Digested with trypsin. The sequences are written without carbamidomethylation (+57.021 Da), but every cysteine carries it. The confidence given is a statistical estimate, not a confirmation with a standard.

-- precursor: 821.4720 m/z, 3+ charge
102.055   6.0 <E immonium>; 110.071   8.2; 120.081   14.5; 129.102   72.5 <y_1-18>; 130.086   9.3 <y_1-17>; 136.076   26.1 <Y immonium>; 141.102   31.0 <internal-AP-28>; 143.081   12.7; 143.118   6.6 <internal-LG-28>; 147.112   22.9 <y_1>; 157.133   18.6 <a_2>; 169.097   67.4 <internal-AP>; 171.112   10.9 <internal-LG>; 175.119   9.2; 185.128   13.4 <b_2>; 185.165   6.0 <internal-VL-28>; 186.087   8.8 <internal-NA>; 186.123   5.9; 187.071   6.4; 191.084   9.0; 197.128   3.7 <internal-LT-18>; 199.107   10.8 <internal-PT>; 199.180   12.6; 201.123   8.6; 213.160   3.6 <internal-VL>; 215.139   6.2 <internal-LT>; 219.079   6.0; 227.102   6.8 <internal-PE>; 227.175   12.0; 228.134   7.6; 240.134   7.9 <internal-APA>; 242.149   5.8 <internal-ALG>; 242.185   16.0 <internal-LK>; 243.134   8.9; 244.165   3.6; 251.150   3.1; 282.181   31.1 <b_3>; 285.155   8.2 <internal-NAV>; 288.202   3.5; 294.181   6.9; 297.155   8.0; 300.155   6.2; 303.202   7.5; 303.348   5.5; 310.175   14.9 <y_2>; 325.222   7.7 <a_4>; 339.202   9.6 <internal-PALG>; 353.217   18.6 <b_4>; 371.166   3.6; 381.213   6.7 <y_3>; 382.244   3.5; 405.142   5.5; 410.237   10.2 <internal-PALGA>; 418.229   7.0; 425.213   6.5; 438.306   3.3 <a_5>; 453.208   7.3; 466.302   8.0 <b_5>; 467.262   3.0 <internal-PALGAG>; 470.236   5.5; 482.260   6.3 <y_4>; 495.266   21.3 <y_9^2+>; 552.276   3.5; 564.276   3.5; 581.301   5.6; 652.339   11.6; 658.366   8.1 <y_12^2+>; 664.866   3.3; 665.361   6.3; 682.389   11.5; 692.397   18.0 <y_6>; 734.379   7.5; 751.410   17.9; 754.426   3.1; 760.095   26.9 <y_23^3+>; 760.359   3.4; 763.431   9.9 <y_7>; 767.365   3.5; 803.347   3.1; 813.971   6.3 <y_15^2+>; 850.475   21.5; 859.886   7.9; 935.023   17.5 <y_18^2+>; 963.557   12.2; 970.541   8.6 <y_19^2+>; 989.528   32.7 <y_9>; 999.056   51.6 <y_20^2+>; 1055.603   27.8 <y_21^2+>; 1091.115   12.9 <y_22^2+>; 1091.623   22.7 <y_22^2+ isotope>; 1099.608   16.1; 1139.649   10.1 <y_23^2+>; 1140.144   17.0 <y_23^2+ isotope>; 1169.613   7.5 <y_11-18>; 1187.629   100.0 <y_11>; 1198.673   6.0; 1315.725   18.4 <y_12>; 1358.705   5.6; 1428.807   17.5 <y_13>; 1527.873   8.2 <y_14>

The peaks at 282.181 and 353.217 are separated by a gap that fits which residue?
Delta = 71.036; match: alanine (A) (residue mass 71.037).

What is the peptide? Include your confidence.
IAPALGAGNAVVLKPTPEAPLTAYK
Probability correct: 99%